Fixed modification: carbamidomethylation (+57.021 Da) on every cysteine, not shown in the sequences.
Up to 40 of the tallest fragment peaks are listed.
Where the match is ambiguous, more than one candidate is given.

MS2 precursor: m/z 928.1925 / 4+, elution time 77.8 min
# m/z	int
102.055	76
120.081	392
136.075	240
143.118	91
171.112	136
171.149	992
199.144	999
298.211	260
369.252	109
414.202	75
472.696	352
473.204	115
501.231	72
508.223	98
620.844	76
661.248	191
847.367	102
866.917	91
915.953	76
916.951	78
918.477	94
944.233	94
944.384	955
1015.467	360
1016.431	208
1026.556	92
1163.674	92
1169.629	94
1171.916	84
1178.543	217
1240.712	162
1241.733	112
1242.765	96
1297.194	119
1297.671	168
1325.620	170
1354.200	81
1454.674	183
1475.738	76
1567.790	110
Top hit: VVVAENFDEIVNNENKDVLIEFYAPWCGHCK isolated at M+1 [50%]
Neutral mass: 3708.741 Da (M+1 peak)
Matched peaks:
m/z 199.144: b2
m/z 171.149: a2
m/z 944.384: y7
m/z 120.081: immonium F
m/z 472.696: y7 2+
m/z 298.211: b3
m/z 136.075: immonium Y
m/z 661.248: y5
m/z 171.112: internal-VA
m/z 369.252: b4
m/z 508.223: y8 2+
m/z 143.118: internal-VA-CO
m/z 102.055: immonium E
m/z 501.231: y4

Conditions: The sample material stems from Homo sapiens. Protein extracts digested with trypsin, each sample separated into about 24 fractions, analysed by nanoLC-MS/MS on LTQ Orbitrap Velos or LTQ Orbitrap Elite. Peptides were generated by digestion with trypsin. Ions fragmented via HCD.